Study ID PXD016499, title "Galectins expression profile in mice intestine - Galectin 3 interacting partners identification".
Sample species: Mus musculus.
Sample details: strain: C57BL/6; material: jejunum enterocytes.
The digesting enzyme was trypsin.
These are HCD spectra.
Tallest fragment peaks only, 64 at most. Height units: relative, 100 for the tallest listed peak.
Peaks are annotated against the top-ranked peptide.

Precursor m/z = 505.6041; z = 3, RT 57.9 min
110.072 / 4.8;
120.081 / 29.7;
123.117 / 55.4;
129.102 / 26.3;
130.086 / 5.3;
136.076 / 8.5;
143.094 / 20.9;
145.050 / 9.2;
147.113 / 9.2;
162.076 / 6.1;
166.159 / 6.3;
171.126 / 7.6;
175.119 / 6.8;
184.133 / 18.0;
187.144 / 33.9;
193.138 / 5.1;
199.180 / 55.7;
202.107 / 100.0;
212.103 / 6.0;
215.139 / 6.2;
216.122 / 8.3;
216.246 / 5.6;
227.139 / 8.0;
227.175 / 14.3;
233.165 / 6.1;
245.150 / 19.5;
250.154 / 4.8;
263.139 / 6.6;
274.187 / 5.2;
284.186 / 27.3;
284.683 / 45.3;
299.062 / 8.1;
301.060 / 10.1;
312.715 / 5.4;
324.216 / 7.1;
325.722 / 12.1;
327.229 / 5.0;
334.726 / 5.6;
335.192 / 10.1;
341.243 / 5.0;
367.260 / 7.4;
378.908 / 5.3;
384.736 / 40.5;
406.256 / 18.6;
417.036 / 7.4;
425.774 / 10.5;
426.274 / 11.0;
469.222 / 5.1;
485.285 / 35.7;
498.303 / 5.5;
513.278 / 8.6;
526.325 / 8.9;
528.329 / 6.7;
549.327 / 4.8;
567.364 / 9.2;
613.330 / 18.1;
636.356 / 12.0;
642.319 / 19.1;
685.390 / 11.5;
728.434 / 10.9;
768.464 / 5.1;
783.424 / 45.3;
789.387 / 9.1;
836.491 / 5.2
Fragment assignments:
m/z 485.285: a4
m/z 120.081: imm F
m/z 129.102: y1-H2O
m/z 642.319: b5
m/z 613.330: y5
m/z 147.113: y1
m/z 789.387: b6
m/z 513.278: b4
m/z 498.303: y4
m/z 130.086: y1-NH3
m/z 110.072: imm H
Hits: {"RENLEFIDVH[Oxidation]VK": 0.35}